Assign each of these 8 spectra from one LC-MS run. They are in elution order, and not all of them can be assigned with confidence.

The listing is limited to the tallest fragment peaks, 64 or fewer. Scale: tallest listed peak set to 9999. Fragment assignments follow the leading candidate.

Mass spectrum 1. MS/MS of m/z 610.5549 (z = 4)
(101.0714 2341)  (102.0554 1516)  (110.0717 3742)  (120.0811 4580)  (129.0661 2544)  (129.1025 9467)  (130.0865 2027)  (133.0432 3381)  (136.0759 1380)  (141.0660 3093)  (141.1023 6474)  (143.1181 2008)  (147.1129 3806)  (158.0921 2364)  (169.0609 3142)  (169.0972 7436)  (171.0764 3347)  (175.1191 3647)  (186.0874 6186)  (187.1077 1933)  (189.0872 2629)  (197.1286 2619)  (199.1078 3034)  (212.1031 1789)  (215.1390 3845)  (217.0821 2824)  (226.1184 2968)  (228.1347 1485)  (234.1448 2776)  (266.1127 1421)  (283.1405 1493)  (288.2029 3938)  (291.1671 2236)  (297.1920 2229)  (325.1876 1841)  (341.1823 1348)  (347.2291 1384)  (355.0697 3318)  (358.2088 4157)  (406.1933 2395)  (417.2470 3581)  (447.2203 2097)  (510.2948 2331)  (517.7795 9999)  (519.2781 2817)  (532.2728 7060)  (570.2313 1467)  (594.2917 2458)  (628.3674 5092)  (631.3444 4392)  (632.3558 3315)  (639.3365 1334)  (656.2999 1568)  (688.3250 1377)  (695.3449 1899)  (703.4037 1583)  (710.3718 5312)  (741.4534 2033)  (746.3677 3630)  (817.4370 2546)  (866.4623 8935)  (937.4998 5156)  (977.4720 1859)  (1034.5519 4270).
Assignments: y1 = 175.1191; y2 = 288.2029; y3 = 417.2470; y4 = 532.2728; y5 = 631.3444; y6 = 746.3677; y11++ = 656.2999; b6 = 628.3674; b7 = 741.4534; y1-NH3 = 158.0921; immonium E = 102.0554; immonium H = 110.0717
Putative peptide: KVLESAIANAEHNENADVDELR with an M+2 precursor
Confidence: strong
Protein match: Large ribosomal subunit protein uL22 (rplV, A0A177NZE0)
Precursor neutral mass: 2438.190 Da (M+2 peak)

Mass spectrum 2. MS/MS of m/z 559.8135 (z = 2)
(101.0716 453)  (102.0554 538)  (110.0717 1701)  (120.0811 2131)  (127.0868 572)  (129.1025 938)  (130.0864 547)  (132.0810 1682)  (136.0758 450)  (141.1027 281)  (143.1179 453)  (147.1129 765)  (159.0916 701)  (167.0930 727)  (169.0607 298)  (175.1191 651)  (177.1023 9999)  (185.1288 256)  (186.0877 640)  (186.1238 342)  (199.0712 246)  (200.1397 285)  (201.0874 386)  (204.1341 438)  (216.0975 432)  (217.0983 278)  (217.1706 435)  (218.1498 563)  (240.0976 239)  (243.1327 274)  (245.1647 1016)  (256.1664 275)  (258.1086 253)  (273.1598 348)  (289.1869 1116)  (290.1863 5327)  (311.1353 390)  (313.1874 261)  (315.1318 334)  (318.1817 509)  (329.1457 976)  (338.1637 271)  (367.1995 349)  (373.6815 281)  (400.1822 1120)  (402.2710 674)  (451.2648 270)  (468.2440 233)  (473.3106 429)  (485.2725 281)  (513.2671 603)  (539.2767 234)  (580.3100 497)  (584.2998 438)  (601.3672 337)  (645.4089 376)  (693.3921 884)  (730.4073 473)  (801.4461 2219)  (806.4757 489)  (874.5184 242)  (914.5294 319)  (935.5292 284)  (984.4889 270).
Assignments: y1 = 147.1129; y2 = 218.1498; y3 = 289.1869; y4 = 402.2710; y5 = 473.3106; y6 = 601.3672; y7 = 730.4073; y8 = 801.4461; y9 = 914.5294; b2 = 318.1817; y1-H2O = 129.1025; y1-NH3 = 130.0864; y2-H2O = 200.1397; a1 = 177.1023; a2 = 290.1863; internal-LA = 185.1288; internal-AE = 201.0874; internal-EQ-H2O = 240.0976; internal-ALA = 256.1664; internal-EQ = 258.1086; internal-AEQ-H2O = 311.1353; internal-QAL = 313.1874; internal-AEQ = 329.1457; internal-AEQA = 400.1822; immonium Q = 101.0716; immonium E = 102.0554; immonium F = 120.0811
Putative peptide: [Carbamidomethyl]-FLAEQALAAK
Confidence: strong
Precursor neutral mass: 1117.612 Da

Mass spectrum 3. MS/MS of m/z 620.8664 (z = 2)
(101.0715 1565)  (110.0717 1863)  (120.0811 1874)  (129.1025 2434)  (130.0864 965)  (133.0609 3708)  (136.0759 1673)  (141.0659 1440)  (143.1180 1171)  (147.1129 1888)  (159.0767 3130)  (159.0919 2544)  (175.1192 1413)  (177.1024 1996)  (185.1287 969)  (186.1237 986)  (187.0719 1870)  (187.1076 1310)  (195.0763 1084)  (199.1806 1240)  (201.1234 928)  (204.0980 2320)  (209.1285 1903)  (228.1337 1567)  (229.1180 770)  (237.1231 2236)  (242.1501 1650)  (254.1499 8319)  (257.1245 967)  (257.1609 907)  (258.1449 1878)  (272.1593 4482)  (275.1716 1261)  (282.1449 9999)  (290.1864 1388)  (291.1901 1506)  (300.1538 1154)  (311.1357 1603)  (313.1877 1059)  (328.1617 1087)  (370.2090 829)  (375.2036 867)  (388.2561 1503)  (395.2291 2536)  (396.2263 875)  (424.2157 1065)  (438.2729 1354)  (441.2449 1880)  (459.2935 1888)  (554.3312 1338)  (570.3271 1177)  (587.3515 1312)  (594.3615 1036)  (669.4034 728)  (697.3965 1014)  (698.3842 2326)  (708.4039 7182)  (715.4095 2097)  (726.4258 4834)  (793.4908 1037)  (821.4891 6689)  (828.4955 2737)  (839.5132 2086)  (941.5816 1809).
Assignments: y1 = 147.1129; y2 = 275.1716; y3 = 388.2561; y4 = 459.2935; y5 = 587.3515; y6 = 715.4095; y7 = 828.4955; y8 = 941.5816; b1 = 187.0719; b2 = 300.1538; y1-H2O = 129.1025; y1-NH3 = 130.0864; y2-H2O = 257.1609; y2-NH3 = 258.1449; y5-NH3 = 570.3271; y6-NH3 = 698.3842; b2-H2O = 282.1449; b3-H2O = 395.2291; a1 = 159.0767; a2 = 272.1593; internal-QAL = 313.1877; internal-QQA = 328.1617; internal-IQQ = 370.2090; internal-IQQA = 441.2449; immonium Q = 101.0715
Putative peptide: [Carbamidomethyl]-ELLIQQALQK
Confidence: moderate
Next best: E[Carbamidomethyl]LLIQQALQK (very weak)
Precursor neutral mass: 1239.718 Da

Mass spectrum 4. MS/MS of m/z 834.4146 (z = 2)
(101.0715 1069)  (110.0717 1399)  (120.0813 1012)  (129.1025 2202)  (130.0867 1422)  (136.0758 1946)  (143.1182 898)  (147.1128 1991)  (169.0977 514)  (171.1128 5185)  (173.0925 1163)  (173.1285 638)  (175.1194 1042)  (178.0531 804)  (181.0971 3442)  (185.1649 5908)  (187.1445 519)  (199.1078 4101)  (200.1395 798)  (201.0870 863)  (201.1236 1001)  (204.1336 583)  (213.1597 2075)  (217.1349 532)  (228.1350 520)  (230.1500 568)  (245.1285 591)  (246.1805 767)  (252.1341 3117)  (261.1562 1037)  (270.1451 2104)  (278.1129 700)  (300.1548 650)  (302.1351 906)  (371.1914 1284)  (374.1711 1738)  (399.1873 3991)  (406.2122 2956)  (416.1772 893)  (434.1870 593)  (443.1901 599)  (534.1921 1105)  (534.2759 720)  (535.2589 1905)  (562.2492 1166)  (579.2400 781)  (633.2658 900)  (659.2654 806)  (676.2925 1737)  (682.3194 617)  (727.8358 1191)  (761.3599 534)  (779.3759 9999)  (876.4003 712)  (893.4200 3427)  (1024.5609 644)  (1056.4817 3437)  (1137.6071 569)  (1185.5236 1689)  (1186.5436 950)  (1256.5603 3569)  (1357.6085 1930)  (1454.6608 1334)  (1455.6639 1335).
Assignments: y1 = 147.1128; y2 = 246.1805; y3 = 406.2122; y4 = 535.2589; y5 = 682.3194; y6 = 779.3759; y7 = 893.4200; y8 = 1056.4817; y9 = 1185.5236; y10 = 1256.5603; y11 = 1357.6085; y12 = 1454.6608; y12++ = 727.8358; b2 = 213.1597; y1-H2O = 129.1025; y1-NH3 = 130.0867; y6-H2O = 761.3599; a2 = 185.1649; internal-PT-CO = 171.1128; internal-TA = 173.0925; internal-PT-H2O = 181.0971; internal-PT = 199.1078; internal-AE = 201.0870; internal-PF-CO = 217.1349; internal-PF = 245.1285; internal-PTA-H2O = 252.1341; internal-PTA = 270.1451; internal-YN = 278.1129; internal-TAE = 302.1351; internal-PFE = 374.1711; internal-PTAE = 399.1873; internal-PTAEY = 562.2492; internal-PFEC[Carbamidomethyl]V = 633.2658; internal-PTAEYN = 676.2925; immonium F = 120.0813; immonium Y = 136.0758; y12 M+1 = 1455.6639
Putative peptide: IVPTAEYNPFEC[Carbamidomethyl]VK with an M+1 precursor
Confidence: very strong
Precursor neutral mass: 1666.815 Da (M+1 peak)

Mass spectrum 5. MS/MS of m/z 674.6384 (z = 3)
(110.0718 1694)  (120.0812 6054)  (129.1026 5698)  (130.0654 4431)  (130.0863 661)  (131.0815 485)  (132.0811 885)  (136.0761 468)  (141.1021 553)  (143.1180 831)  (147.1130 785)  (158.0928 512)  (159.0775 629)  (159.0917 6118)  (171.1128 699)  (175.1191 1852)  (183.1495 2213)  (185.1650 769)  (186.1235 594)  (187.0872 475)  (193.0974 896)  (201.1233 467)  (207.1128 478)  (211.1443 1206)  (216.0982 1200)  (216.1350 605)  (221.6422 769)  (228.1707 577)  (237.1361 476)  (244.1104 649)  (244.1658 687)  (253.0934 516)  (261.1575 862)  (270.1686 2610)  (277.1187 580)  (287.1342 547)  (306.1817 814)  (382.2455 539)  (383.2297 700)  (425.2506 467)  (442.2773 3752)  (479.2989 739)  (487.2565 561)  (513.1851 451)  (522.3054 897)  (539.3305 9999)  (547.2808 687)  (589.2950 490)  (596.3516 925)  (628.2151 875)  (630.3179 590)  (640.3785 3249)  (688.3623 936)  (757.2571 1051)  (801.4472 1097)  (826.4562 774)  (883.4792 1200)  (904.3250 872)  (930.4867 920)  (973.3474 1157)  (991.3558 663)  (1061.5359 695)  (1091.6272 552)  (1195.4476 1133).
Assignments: y1 = 175.1191; y4 = 442.2773; y4++ = 221.6422; y5 = 539.3305; y5++ = 270.1686; y6 = 640.3785; y7 = 826.4562; y8 = 883.4792; b5 = 513.1851; b6 = 628.2151; b7 = 757.2571; b8 = 904.3250; b9 = 991.3558; b11 = 1195.4476; y1-NH3 = 158.0928; y4-NH3 = 425.2506; y5-NH3 = 522.3054; b9-H2O = 973.3474; internal-LG-CO = 143.1180; internal-LG = 171.1128; internal-PL-CO = 183.1495; internal-PL = 211.1443; internal-GW = 244.1104; internal-HD = 253.0934; internal-EF = 277.1187; immonium H = 110.0718; immonium F = 120.0812; immonium W = 159.0917
Putative peptide: AC[Carbamidomethyl]GSHDEFSFGWTPPLGR with an M+1 precursor
Confidence: very strong
Protein match: Recombination-associated protein RdgC (rdgC, A0A177N9N7)
Precursor neutral mass: 2020.893 Da (M+1 peak)

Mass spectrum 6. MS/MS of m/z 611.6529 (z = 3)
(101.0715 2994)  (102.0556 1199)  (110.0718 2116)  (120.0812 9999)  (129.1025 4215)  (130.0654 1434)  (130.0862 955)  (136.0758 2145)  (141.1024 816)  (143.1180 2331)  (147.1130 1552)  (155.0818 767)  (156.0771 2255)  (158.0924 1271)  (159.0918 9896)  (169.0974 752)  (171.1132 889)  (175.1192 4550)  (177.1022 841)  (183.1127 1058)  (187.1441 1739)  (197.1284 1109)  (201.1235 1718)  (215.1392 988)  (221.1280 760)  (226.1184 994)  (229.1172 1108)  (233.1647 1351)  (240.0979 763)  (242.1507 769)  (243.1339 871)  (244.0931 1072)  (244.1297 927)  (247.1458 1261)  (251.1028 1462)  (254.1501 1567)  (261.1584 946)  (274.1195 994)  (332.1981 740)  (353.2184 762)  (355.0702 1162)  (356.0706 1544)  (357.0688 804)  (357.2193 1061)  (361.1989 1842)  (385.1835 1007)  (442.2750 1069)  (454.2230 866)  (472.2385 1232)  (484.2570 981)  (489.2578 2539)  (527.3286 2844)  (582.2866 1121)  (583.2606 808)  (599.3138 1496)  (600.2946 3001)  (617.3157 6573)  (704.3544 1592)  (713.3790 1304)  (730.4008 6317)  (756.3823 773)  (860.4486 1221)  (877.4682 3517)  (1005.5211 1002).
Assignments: y1 = 175.1192; y2 = 361.1989; y3 = 489.2578; y4 = 617.3157; y5 = 730.4008; y6 = 877.4682; y7 = 1005.5211; b2 = 229.1172; b3 = 357.2193; b4 = 472.2385; b5 = 600.2946; b6 = 713.3790; y1-NH3 = 158.0924; y6-NH3 = 860.4486; b4-H2O = 454.2230; b5-H2O = 582.2866; b10-H2O++ = 599.3138; a2 = 201.1235; internal-FL-CO = 233.1647; internal-QL = 242.1507; internal-DQ = 244.0931; internal-DK = 244.1297; internal-FL = 261.1584; immonium Q = 101.0715; immonium F = 120.0812; immonium W = 159.0918
Putative peptide: LDKDQLNQFLQQWR with an M+1 precursor
Confidence: very strong
Precursor neutral mass: 1831.937 Da (M+1 peak)

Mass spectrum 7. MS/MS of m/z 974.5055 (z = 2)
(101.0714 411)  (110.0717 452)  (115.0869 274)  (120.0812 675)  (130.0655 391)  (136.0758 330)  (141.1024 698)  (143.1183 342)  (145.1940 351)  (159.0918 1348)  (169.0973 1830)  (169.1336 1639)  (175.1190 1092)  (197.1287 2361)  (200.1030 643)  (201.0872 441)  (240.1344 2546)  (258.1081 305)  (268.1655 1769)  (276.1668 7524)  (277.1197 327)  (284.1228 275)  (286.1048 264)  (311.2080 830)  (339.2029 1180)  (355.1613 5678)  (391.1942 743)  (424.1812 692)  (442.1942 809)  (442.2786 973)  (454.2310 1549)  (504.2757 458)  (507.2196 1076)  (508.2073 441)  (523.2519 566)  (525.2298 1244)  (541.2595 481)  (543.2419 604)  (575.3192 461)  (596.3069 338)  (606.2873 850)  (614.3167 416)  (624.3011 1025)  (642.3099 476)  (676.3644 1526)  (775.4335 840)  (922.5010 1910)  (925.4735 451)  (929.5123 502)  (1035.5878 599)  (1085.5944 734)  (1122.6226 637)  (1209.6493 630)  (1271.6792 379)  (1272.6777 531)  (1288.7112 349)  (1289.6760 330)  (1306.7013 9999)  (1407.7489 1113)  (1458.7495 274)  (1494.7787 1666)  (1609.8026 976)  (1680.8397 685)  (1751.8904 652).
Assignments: y1 = 175.1190; y2 = 276.1668; y3 = 391.1942; y4 = 504.2757; y5 = 575.3192; y6 = 676.3644; y7 = 775.4335; y8 = 922.5010; y9 = 1035.5878; y10 = 1122.6226; y11 = 1209.6493; y12 = 1306.7013; y13 = 1407.7489; y14 = 1494.7787; y15 = 1609.8026; y16 = 1680.8397; y17 = 1751.8904; b2 = 197.1287; b3 = 268.1655; b4 = 339.2029; b5 = 454.2310; b6 = 541.2595; b7 = 642.3099; y12-NH3 = 1289.6760; b6-H2O = 523.2519; b7-H2O = 624.3011; a2 = 169.1336; a4 = 311.2080; a7 = 614.3167; internal-PA-CO = 141.1024; internal-PA = 169.0973; internal-PAA = 240.1344; internal-AAD = 258.1081; internal-PAAD = 355.1613; internal-PAADS = 442.1942; internal-PAADST = 543.2419; immonium F = 120.0812
Putative peptide: VPAADSTPSSIFVTAIDTR
Confidence: very strong
Protein match: Na(+)-translocating NADH-quinone reductase subunit A (nqrA, A0AA91I650)
Precursor neutral mass: 1946.996 Da

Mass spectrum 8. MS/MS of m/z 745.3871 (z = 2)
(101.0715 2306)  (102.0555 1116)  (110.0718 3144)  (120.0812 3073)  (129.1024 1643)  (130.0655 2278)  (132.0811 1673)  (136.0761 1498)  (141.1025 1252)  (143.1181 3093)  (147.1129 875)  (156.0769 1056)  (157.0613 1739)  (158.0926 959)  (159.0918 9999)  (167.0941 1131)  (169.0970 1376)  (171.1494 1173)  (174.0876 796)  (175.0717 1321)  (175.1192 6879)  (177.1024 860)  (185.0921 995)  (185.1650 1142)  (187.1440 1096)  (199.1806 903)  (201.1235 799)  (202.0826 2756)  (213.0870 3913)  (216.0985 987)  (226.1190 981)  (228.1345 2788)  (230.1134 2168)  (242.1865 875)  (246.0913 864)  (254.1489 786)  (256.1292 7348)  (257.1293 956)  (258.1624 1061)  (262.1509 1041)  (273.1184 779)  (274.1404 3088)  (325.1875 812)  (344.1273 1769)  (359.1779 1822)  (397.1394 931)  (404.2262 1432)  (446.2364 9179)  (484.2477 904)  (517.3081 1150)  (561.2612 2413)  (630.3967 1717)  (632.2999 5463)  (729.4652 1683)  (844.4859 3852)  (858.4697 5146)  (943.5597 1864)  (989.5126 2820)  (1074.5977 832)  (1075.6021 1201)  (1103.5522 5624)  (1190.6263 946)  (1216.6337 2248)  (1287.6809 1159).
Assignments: y1 = 175.1192; y2 = 262.1509; y4 = 404.2262; y5 = 517.3081; y6 = 630.3967; y7 = 729.4652; y8 = 844.4859; y9 = 943.5597; y10 = 1074.5977; b2 = 202.0826; y1-NH3 = 158.0926; b4-NH3 = 397.1394; a2 = 174.0876; y10 M+1 = 1075.6021
Putative peptide: SNPDMVDVLLAASR with an M+2 precursor
Confidence: strong
Protein match: Pilus assembly protein PilM (A1356_13135, A0A177NH25)
Precursor neutral mass: 1488.760 Da (M+2 peak)

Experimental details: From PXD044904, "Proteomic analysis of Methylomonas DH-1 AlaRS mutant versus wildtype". Species: Methylomonas sp. The study asks why a single-point mutation (L219M) in alanyl-tRNA synthetase raises lactate tolerance in the methanotroph Methylomonas sp. DH-1. Whole-cell proteomes of strains carrying wild-type AlaRS or AlaRS L219M were compared under normal growth and lactate stress. Sample details: strain: DH-1; material: cells; medium: nitrate mineral salts medium with 20% methane. Peptides were produced with trypsin as the protease. Fragmentation: HCD; instrument: Q Exactive Plus.